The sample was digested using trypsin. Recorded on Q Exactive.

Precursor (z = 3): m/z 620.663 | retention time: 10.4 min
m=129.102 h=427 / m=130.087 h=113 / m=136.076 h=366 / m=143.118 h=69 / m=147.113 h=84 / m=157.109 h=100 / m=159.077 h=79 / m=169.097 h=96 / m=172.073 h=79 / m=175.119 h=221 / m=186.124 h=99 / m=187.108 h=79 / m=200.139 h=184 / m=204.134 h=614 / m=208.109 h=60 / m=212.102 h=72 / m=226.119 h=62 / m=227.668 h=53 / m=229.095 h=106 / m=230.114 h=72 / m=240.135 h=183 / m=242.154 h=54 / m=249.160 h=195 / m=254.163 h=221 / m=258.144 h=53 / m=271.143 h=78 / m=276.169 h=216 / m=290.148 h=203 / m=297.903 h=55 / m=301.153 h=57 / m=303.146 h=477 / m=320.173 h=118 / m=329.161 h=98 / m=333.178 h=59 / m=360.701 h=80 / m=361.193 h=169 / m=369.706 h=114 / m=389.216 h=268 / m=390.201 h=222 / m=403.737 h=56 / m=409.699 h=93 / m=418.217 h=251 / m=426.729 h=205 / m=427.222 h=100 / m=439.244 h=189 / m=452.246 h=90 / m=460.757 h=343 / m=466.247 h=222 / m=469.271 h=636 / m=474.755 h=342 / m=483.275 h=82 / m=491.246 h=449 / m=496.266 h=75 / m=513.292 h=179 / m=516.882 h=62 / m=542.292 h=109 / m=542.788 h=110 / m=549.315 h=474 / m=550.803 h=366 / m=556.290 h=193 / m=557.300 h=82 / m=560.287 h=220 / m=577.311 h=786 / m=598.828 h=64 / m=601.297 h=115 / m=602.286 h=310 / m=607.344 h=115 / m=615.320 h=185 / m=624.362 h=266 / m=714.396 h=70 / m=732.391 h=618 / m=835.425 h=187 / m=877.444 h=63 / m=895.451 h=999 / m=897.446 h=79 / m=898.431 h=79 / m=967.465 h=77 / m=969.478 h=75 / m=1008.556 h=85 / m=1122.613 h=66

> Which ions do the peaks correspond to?
  147.113 y1+ +K
  204.134 y2+ +G
  333.178 y3+ +E
  390.201 y4+ +G
  491.246 y5+ +T
  732.391 y7+ +IQ
  895.451 y8+ +Y
  1008.556 y9+ +I
  254.163 b2+ +RP
  439.244 b4+ +GQ
  496.266 b5+ +G
  624.362 b6+ +K
  369.706 b7++ +N
  426.729 b8++ +N
  483.275 b9++ +I
  129.102 y1-H2O+
  130.087 y1-NH3+
  186.124 y2-H2O+
  187.108 y2-NH3+
  601.297 y6-H2O+
  602.286 y6-NH3+
  301.153 y6-H2O++
  877.444 y8-H2O+
  607.344 b6-NH3+
  360.701 b7-H2O++
  361.193 b7-NH3++
  835.425 b8-NH3+
  418.217 b8-NH3++
  474.755 b9-NH3++
  556.290 b10-NH3++
  159.077 internal TG
  212.102 internal QT-H2O
  229.095 internal NN
  230.114 internal QT
  136.076 Y immonium

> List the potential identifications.
RPGQGKNNIYIQTGEGK
Match confidence: 99%

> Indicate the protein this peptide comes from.
Matrix-associated zinc metalloprotease FibA (fibA, Q1CZD2), residues 661 to 677.

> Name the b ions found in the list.
b2, b4, b5, b6, b7, b8 and b9.

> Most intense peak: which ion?
Peak m/z 895.451 -> y8+: the last 8 residues (YIQTGEGK), charge 1+.